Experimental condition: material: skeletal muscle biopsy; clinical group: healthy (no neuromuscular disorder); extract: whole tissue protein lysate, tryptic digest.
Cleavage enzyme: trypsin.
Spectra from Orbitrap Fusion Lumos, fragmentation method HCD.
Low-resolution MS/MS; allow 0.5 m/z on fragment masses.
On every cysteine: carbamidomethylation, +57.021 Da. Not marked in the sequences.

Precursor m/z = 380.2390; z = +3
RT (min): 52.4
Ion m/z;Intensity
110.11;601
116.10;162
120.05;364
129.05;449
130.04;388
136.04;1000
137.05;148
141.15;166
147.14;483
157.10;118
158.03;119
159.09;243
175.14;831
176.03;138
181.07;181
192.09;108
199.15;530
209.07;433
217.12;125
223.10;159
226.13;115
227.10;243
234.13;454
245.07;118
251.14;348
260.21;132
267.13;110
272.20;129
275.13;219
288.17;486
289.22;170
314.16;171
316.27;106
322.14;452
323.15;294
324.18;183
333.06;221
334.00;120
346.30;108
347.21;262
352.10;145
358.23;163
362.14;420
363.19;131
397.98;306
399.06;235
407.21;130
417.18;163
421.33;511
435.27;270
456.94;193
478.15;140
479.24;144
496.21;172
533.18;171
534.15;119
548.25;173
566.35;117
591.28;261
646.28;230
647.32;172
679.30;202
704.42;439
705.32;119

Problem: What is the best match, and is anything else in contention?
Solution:
  LLAHLLMLSK, almost certain

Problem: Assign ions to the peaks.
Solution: y(1) (147.14); y(2) (234.13); y(3) (347.21); y(4) (478.15); y(5) (591.28); y(6) (704.42); y(7)^2 (421.33); y(8)^2 (456.94); b(2) (227.10); b(4) (435.27); b(5) (548.25); y(1)-H2O (129.05); y(2)-NH3 (217.12); a(2) (199.15); imm(H) (110.11); y(6) 13C (705.32)

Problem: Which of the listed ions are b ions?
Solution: b2, b4 and b5.

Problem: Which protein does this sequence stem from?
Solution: Isoform T1 of Sestrin-1 (SESN1, Q9Y6P5-2), residues 65 to 74.